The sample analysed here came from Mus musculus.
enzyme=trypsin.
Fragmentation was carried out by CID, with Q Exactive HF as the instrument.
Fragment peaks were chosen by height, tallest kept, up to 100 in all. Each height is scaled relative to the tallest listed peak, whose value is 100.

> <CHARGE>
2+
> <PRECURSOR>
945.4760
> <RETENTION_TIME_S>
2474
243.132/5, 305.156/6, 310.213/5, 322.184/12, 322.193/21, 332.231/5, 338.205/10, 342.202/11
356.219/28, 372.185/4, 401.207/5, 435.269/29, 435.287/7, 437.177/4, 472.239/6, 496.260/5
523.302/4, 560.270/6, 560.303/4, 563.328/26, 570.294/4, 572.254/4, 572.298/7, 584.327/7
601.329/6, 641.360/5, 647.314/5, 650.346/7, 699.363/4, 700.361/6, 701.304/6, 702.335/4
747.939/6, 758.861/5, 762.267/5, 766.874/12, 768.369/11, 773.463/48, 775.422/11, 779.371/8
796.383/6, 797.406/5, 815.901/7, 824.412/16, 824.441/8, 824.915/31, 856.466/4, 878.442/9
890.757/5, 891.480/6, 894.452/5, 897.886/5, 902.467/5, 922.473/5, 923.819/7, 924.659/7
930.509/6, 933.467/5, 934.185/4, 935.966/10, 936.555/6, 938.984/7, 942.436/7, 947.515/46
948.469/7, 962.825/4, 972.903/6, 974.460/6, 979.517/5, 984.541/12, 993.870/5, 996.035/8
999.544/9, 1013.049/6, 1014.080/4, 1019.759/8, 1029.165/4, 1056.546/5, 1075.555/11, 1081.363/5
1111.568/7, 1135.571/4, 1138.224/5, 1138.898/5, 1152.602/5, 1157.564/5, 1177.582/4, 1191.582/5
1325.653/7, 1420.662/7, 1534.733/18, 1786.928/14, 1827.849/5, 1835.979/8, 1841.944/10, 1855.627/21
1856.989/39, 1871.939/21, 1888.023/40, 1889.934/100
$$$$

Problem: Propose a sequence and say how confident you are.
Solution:
* EIILDDDEC[+71.0371]PLQIFR	0.90

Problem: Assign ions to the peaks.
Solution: 243.132 b2, 305.156 y2-NH3, 322.184 y2, 338.205 b3-H2O, 342.202 internal ILD, 356.219 b3, 435.269 y3, 563.328 y4, 584.327 b5, 699.363 b6, 758.861 y12-H2O++, 773.463 y6, 796.383 b7-H2O, 815.901 y13-NH3++, 824.412 y13++, 824.915 y13++ isotope, 947.515 y7, 1191.582 y9, 1534.733 y12, 1889.934 p

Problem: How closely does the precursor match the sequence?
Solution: Calc. m/z 945.4693, error +7.1 ppm.

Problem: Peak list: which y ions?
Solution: y2, y3, y4, y6, y7, y9, y12 and y13.

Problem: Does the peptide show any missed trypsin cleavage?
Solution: None present.